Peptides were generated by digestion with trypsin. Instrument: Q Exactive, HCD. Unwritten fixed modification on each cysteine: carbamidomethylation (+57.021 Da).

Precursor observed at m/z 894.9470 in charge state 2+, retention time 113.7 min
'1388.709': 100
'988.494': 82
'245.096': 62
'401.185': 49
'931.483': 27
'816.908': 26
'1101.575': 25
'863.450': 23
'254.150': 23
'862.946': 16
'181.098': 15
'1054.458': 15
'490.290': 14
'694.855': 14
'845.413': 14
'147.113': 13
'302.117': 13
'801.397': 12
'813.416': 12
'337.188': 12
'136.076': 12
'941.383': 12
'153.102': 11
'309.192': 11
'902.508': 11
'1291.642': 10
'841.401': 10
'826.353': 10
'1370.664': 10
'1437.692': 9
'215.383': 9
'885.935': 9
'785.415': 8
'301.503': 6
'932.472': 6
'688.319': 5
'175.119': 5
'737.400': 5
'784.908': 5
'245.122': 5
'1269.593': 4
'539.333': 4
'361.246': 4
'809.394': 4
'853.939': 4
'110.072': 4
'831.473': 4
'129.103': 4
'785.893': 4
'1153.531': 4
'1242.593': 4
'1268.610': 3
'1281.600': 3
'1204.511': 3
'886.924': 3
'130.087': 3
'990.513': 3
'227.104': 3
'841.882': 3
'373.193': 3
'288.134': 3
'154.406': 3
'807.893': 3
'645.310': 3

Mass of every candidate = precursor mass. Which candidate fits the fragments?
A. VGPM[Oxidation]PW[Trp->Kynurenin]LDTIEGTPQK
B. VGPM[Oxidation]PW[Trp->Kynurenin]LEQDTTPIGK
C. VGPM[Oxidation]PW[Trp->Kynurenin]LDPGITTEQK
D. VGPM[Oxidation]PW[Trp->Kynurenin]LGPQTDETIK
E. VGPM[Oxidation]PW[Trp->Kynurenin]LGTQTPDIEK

D fits best. Tally of matched b and y ions: 12 for A, 12 for B, 12 for C, 15 for D and 13 for E.

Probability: 90%
Labelled peaks:
147.113: y1+ +K
361.246: y3+ +TI
490.290: y4+ +E
931.483: y8+
988.494: y9+ +G
1101.575: y10+ +L
1291.642: y11+ +W[Trp->Kynurenin]
1388.709: y12+ +P
694.855: y12++
816.908: y14++ +PM[Oxidation]
845.413: y15++ +G
254.150: b3+ +VGP
401.185: b4+ +M[Oxidation]
688.319: b6+ +PW[Trp->Kynurenin]
801.397: b7+ +L
130.087: y1-NH3+
784.908: y14-CH4SO++
807.893: y14-H2O++
813.416: y15-CH4SO++
337.188: b4-CH4SO+
737.400: b7-CH4SO+
1281.600: b12-H2O+
129.103: a2+
373.193: a4+
862.946: precursor-CH4SO++
885.935: precursor-H2O++
245.096: int PM[Oxidation]
288.134: int PW[Trp->Kynurenin]
302.117: int GPM[Oxidation]
645.310: int PM[Oxidation]PW[Trp->Kynurenin]L
785.415: y14-CH4SO++ isotope
863.450: precursor-CH4SO++ isotope